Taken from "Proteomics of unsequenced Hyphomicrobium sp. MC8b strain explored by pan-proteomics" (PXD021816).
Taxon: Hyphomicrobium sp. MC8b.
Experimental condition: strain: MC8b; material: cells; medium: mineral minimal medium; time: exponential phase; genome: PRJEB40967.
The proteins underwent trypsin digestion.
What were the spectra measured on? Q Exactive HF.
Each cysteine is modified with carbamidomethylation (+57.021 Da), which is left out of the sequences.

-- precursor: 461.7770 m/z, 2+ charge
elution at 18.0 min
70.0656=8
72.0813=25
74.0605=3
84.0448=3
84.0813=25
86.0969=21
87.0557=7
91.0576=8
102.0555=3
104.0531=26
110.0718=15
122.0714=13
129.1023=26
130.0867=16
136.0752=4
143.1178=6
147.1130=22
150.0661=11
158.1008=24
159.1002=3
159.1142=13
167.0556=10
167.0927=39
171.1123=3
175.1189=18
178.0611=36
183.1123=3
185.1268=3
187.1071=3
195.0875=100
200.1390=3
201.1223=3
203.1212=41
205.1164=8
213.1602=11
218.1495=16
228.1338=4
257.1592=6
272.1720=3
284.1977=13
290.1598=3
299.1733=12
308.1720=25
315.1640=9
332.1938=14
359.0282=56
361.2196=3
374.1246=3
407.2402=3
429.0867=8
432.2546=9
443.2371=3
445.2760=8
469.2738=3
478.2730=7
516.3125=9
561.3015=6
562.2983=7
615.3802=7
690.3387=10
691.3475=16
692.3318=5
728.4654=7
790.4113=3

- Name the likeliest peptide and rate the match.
  #1 GHLVALNAK (very high, 99%)

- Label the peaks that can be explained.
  {"72.0813": "imm V", "84.0813": "imm K-NH3", "86.0969": "imm L/I", "87.0557": "imm N", "110.0718": "imm H", "129.1023": "y1-H2O", "130.0867": "y1-NH3", "143.1178": "internal-VA-CO", "147.1130": "y1", "167.0927": "a2", "171.1123": "internal-VA", "185.1268": "internal-AL", "195.0875": "b2", "200.1390": "y2-H2O", "201.1223": "y2-NH3", "213.1602": "internal-LV", "218.1495": "y2", "228.1338": "internal-LN", "284.1977": "internal-LVA", "290.1598": "b3-H2O", "299.1733": "internal-ALN", "308.1720": "b3", "315.1640": "y3-NH3", "332.1938": "y3", "407.2402": "b4", "445.2760": "y4", "478.2730": "b5", "516.3125": "y5", "615.3802": "y6", "728.4654": "y7"}

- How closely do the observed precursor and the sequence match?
  That is an error of -0.2 ppm, since the calculated m/z is 461.7771.

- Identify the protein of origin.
  Methanol dehydrogenase (Cytochrome) large subunit apoprotein (SAMN04488557_2193, A0A1I7NHC5, Hyphomicrobium facile), residues 163 to 171.

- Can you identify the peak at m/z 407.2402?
  The peak at m/z 407.2402 belongs to b4, i.e. the first 4 residues (GHLV), charge 1+.